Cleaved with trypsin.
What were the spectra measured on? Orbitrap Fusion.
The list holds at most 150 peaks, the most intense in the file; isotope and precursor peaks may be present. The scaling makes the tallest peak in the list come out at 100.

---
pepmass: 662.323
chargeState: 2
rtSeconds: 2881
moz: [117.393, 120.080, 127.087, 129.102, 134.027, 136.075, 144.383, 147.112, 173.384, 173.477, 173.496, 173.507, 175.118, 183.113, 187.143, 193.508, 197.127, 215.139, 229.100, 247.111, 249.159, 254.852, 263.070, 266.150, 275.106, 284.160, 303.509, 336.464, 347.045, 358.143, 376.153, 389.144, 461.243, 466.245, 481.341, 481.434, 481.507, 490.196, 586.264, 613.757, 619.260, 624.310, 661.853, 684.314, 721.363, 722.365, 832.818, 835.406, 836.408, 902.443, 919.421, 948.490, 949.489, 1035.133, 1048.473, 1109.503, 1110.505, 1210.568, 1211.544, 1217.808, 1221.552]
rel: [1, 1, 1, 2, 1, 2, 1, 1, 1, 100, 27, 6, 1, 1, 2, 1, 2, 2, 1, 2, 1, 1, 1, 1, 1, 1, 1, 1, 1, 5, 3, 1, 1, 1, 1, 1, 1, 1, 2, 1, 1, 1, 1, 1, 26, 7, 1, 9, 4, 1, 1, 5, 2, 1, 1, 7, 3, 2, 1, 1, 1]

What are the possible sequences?
ITC(+58.01)LNPSAYQR (0.99)

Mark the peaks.
imm. Y 136.075
y1 175.118
a2 187.143
b2-H2O 197.127
b2 215.139
b3-H2O 358.143
b3 376.153
y3 466.245
TC(+58.01)LN internal 490.196
y5 624.310
y6 721.363
y6 13C 722.365
y7 835.406
y7 13C 836.408
y8 948.490
y8 13C 949.489
y9 1109.503
y9 13C 1110.505